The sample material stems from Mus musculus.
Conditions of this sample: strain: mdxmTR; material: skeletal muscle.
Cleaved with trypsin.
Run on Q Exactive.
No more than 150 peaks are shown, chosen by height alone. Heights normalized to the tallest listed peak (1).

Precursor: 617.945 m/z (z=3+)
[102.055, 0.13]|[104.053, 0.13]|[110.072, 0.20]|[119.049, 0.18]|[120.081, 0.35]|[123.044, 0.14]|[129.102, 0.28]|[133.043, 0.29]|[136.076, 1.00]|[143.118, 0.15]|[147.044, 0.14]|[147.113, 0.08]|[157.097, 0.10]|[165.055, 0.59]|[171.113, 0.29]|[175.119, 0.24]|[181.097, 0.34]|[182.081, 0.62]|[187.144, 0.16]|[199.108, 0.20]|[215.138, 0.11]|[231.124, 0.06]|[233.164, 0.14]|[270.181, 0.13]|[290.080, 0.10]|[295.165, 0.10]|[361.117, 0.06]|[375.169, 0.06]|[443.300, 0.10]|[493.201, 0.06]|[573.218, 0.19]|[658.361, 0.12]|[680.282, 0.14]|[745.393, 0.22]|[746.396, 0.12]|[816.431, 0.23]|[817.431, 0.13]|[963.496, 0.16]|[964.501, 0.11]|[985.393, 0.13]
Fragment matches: [(102.06, "immonium E"), (104.05, "immonium M"), (110.07, "immonium H"), (133.04, "immonium C(cam)"), (136.08, "immonium Y"), (182.08, "y1"), (295.17, "y2"), (361.12, "int AEC[+57.0215]"), (375.17, "int C[+57.0215]LT"), (493.20, "b8++"), (573.22, "b9++"), (680.28, "b11++"), (985.39, "b8")]
Interpretation: KHNNC[+57.0215]MAEC[+57.0215]LTPTIY, probability 0.90
PTMs: carbamidomethylation on C5 and carbamidomethylation on C9 | Backbone bonds with an ion: 5 of 14 | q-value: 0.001 | Residues the ladder does not order: K1-E8, L10-T11, P12-T13